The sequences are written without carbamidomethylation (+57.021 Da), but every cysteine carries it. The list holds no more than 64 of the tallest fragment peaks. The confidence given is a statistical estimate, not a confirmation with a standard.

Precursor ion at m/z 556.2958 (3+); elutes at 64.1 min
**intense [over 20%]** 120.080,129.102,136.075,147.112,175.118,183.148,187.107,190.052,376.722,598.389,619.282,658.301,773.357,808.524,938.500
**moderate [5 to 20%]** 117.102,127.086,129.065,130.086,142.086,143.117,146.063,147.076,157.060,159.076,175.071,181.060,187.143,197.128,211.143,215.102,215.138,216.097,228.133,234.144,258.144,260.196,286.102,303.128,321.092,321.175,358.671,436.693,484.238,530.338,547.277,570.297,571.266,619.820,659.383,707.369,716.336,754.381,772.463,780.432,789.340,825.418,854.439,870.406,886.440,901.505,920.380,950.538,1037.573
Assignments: 147.112 y(1) +K, 260.196 y(2) +I, 754.381 y(6), 825.418 y(7) +A, 938.500 y(8) +I, 1037.573 y(9) +V, 215.102 b(2) +DV, 129.102 y(1)-H2O, 130.086 y(1)-NH3, 187.107 a(2), 216.097 int. SAG, 303.128 int. SSAG
Likeliest peptide: DVSSAGLVIANHQDIK, 0.90
Modifications: none
Calculated mass: 1665.8686 Da
From protein: Spectrin beta chain (SPTBN2, A0A671YL46)
Residues: 1944-1959
Taxon: Sparus aurata
Probable second peptide in the scan: VQVERDPEAEYEIENLKR, charge 4, m/z 555.03; its peaks: 175.118 y(1), 228.133 b(2), 530.338 y(4), 659.383 y(5), 772.463 y(6), 901.505 y(7)

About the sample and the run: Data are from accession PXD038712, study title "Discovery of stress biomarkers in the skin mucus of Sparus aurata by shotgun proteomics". The sample was prepared from Sparus aurata. Sample conditions: material: skin mucus; treatment: hypoxia. Proteins were digested with trypsin. Analysis was carried out on Q Exactive.